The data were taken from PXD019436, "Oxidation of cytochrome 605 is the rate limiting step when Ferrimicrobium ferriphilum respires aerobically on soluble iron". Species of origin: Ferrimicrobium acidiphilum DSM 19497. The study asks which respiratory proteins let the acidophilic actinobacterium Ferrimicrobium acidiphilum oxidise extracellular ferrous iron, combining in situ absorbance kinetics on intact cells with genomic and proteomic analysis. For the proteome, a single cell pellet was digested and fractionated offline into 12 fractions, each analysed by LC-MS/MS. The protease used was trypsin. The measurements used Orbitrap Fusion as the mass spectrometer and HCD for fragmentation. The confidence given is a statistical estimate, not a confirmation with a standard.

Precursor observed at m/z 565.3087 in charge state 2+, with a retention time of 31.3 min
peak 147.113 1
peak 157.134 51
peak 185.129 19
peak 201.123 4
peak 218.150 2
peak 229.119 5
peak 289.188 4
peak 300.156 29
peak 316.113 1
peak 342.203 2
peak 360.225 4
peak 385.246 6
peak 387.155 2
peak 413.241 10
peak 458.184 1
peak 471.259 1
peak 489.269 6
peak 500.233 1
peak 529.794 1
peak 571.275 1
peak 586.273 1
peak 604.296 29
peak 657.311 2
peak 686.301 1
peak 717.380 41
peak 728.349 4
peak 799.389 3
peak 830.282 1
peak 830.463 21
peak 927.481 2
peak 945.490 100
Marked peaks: 147.113 y1 +K, 218.150 y2 +A, 289.188 y3 +A, 360.225 y4 +A, 489.269 y5 +E, 604.296 y6 +D, 717.380 y7 +I, 830.463 y8 +L, 945.490 y9 +D, 529.794 y10^2 +I, 185.129 b2 +AI, 300.156 b3 +D, 413.241 b4 +L, 201.123 y2-NH3, 471.259 y5-H2O, 927.481 y9-H2O, 157.134 a2, 385.246 a4, 229.119 internal-ID, 316.113 internal-DEA, 342.203 internal-IDL, 387.155 internal-DEAA
Peptide matches:
  AIDLIDEAAAK, 0.99
Molecular formula: C49H84N12O18; Precursor mass error: +0.2 ppm; Explained intensity: 95%; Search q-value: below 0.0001; Protein match: Chaperone protein ClpB (clpB, A0A0D8FVV8); Protein positions: 378-388; Observed mass: 1128.603 Da